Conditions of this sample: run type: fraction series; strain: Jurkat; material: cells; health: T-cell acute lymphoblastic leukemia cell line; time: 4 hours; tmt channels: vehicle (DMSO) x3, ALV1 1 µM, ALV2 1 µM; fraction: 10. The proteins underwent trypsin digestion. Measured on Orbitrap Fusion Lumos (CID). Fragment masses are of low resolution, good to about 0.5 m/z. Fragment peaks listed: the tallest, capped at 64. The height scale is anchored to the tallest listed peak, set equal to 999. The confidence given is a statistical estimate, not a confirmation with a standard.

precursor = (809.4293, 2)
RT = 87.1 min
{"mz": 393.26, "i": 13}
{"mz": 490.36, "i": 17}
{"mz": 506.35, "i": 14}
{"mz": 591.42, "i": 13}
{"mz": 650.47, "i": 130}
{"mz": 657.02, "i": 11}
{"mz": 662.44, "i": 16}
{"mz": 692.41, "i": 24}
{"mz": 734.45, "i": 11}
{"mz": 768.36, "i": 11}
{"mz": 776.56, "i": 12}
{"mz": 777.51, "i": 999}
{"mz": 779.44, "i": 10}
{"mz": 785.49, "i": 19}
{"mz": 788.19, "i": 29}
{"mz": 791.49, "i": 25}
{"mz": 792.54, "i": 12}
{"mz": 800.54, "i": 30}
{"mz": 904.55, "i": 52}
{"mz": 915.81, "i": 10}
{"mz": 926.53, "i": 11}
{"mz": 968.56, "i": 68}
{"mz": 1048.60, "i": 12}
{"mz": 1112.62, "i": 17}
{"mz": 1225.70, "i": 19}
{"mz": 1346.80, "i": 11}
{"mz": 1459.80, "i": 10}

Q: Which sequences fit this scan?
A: (+229.16)-YLGEM(+15.99)EPPALPR [99%]

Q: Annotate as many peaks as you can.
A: y6 (650.47) | b1 (393.26) | b2 (506.35) | b4 (692.41) | b6 (968.56) | precursor-H2O^2+ (800.54)

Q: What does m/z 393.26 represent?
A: The peak at m/z 393.26 is assigned to b1, which represents the first residue (Y), charge 1+.

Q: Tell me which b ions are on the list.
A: b1, b2, b4 and b6.

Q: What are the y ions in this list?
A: y6.

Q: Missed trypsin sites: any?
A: None.